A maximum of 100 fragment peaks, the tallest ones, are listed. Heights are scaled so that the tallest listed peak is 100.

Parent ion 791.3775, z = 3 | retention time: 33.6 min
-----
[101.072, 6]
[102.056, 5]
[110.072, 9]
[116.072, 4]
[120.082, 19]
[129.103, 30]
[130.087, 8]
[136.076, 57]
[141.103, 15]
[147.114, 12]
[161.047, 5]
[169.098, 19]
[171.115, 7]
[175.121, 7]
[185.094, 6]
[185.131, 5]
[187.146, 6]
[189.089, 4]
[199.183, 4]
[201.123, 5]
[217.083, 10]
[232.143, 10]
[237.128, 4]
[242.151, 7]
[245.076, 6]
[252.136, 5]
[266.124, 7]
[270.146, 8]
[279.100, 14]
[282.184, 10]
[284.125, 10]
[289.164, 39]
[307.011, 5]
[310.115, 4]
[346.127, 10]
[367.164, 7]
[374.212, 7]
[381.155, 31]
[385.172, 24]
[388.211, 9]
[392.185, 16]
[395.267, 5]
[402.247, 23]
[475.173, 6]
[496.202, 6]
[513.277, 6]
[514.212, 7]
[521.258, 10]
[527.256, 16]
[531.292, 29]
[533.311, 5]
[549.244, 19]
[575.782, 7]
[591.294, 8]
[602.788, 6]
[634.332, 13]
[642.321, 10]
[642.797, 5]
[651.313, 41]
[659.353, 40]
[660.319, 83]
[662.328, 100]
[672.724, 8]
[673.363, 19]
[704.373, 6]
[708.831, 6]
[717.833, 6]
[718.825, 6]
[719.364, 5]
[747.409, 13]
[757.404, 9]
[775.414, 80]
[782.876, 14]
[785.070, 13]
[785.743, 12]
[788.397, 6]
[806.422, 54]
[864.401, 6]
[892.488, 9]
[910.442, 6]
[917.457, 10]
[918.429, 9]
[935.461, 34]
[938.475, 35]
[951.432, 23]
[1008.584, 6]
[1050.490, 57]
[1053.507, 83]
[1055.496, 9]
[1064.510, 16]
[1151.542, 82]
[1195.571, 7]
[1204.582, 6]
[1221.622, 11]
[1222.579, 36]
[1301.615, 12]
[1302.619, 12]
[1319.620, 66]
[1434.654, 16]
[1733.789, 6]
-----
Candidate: AGHDPALLYDPATDEFQELGGR, 0.99
Elemental formula: C104H154N28O36 | Calculated mass: 2371.1081 Da | Matched intensity: 80% | Cleavages seen: 18 of 21 | Stretches of unproven order: A1-H3, P5-A6
Ion assignments: a2 at 101.072; Imm-E at 102.056; Imm-H at 110.072; Imm-F at 120.082; Imm-Y at 136.076; internal-PA-CO at 141.103; internal-PA at 169.098; internal-LG at 171.115; y1 at 175.121; internal-AL at 185.131; internal-TD-CO at 189.089; internal-TD at 217.083; y2 at 232.143; internal-DE at 245.076; internal-PAT-H2O at 252.136; b3 at 266.124; internal-PAT at 270.146; internal-YD at 279.100; internal-PAL at 282.184; internal-DPA at 284.125; y3 at 289.164; internal-GHD at 310.115; internal-TDE at 346.127; b4 at 381.155; internal-DPAT at 385.172; b8++ at 388.211; internal-LYD at 392.185; internal-PALL at 395.267; y4 at 402.247; y5-H2O at 513.277; b10++ at 527.256; y5 at 531.292; b6 at 549.244; b11++ at 575.782; y11-H2O++ at 602.788; a7 at 634.332; y6-NH3 at 642.321; y12-H2O++ at 651.313; y6 at 659.353; y12++ at 660.319; b7 at 662.328; internal-PALLYD at 673.363; y13-H2O++ at 708.831; y13++ at 717.833; b8-H2O at 757.404; b8 at 775.414; y7 at 806.422; y8-H2O at 917.457; y8-NH3 at 918.429; y8 at 935.461; b9 at 938.475; y9 at 1050.490; b10 at 1053.507; y10 at 1151.542; y11 at 1222.579; y12-H2O at 1301.615; y12-NH3 at 1302.619; y12 at 1319.620; y13 at 1434.654
Apparently also in the isolation window: QGTTMLSVDEWGMK (2+, m/z 791.87): y1 at 147.114; y4 at 521.258; y7 at 864.401; y8 at 951.432; y9 at 1064.510

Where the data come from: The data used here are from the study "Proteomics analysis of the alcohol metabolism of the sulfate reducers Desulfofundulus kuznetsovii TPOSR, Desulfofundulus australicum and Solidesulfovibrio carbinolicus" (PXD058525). Sample conditions: material: cells; genotype: wild type; treatment: electron donor: methanol; dose: 20 mM; medium: sulfate basal medium with cobalt and vitamin B12; time: mid-exponential phase. Digested with trypsin. Fragmentation by HCD; spectra measured on Orbitrap Exploris 480.